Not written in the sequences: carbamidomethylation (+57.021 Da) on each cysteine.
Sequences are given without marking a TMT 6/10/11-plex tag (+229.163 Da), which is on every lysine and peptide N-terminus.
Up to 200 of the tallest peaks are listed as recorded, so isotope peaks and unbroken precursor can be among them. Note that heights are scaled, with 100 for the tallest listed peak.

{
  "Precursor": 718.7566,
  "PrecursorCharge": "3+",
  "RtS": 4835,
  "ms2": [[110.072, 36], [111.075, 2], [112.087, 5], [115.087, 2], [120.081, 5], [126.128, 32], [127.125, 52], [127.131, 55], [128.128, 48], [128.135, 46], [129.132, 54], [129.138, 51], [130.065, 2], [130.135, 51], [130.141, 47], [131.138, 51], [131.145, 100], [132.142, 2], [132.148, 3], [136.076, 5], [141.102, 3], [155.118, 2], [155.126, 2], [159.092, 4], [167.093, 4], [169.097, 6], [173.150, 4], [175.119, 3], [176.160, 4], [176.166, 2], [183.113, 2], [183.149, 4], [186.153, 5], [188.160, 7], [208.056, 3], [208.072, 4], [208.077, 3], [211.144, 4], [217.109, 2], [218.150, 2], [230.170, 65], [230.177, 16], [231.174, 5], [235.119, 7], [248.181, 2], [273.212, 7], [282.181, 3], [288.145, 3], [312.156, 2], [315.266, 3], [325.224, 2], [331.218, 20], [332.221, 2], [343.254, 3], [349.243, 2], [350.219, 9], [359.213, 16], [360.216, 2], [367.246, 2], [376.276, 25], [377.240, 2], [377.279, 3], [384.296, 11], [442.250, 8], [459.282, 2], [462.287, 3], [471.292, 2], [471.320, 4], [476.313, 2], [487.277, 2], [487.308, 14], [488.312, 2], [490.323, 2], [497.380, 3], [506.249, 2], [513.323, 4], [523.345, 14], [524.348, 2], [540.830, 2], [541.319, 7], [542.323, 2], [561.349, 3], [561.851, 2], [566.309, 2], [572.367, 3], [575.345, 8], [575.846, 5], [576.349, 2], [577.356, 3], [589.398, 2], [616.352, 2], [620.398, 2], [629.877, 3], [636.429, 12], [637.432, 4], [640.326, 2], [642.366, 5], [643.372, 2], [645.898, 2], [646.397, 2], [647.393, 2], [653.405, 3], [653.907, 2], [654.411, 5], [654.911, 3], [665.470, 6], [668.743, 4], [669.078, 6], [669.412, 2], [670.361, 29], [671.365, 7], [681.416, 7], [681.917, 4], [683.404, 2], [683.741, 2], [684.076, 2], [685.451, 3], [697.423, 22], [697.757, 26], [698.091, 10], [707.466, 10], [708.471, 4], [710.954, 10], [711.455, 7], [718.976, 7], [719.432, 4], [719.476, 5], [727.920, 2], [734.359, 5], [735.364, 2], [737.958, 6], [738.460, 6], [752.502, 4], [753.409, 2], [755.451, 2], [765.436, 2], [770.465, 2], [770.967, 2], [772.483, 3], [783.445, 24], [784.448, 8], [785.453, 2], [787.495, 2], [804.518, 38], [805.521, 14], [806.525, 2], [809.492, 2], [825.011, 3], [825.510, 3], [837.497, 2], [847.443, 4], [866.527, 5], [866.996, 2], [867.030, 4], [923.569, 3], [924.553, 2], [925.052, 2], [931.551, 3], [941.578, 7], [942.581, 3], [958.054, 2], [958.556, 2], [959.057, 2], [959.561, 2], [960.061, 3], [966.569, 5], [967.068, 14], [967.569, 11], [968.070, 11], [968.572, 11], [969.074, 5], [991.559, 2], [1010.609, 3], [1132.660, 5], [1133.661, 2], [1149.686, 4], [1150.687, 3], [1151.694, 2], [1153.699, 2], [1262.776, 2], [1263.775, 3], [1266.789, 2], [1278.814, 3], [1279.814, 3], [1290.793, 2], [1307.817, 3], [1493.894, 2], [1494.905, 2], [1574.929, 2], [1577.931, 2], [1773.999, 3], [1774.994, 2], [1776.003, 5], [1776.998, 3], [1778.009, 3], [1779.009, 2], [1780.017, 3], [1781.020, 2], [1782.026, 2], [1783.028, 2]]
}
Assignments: 131.145 = reporter; 230.170 = tag ion; 127.131 = reporter; 129.132 = reporter; 127.125 = reporter; 130.135 = reporter; 131.138 = reporter; 129.138 = reporter; 128.128 = reporter; 130.141 = reporter; 128.135 = reporter; 804.518 = y5; 110.072 = immonium H; 126.128 = reporter; 670.361 = b4-CH4SO; 697.757 = precursor-CH4SO³⁺ isotope; 376.276 = y1; 783.445 = b5-CH4SO; 697.423 = precursor-CH4SO³⁺; 331.218 = a1; 359.213 = b1; 523.345 = y2; 805.521 = y5 isotope; 636.429 = y3; 707.466 = y4; 698.091 = precursor-CH4SO³⁺ 2nd isotope; 710.954 = y10²⁺; 442.250 = b2-CH4SO; 784.448 = b5-CH4SO isotope; 941.578 = y6; 671.365 = b4-CH4SO isotope; 711.455 = y10²⁺ isotope; 541.319 = b3-CH4SO; 231.174 = tag ion isotope; 654.411 = y9²⁺; 120.081 = immonium F; 734.359 = b4; 112.087 = immonium R-NH3; 847.443 = b5; 708.471 = y4 isotope; 1149.686 = b8-CH4SO; 637.432 = y3 isotope; 132.148 = reporter isotope; 1150.687 = b8-CH4SO isotope; 377.279 = y1 isotope; 1307.817 = y9; 282.181 = internal-PAL; 942.581 = y6 isotope; 825.011 = y12²⁺; 654.911 = y9²⁺ isotope; 825.510 = y12²⁺ isotope; 924.553 = y6-NH3; 524.348 = y2 isotope; 806.525 = y5 2nd isotope; 542.323 = b3-CH4SO isotope; 645.898 = y9-NH3²⁺; 132.142 = reporter isotope; 1151.694 = b8-CH4SO 2nd isotope; 506.249 = b2; 111.075 = immonium H isotope; 1290.793 = y9-NH3; 787.495 = y5-NH3; 785.453 = b5-CH4SO 2nd isotope; 360.216 = b1 isotope; 735.364 = b4 isotope; 540.830 = y7-NH3²⁺; 471.292 = y6²⁺; 332.221 = a1 isotope; 367.246 = internal-PLR; 646.397 = y9-NH3²⁺ isotope
Putative IDs:
#1 EM[+15.9949]VELPLRHPALFK [firm]
Modifications: oxidation on M2; Elemental formula: C94[13C]8H166N22[15N]2O24S; Monoisotopic mass: 2153.2437 Da; Intensity explained: 70%; Cleavages seen: 10 of 13; From protein: Transitional endoplasmic reticulum ATPase (VCP, P55072); Residues: 218-231; Taxon: Homo sapiens; Precursor neutral mass: 2153.248 Da; Order not fixed by the main ion series: V3-E4, P6-R8

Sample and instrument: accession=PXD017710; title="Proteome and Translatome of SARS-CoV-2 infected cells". Material from Homo sapiens was analysed. Protease: trypsin. The instrument was Q Exactive HF, and the fragmentation method was HCD.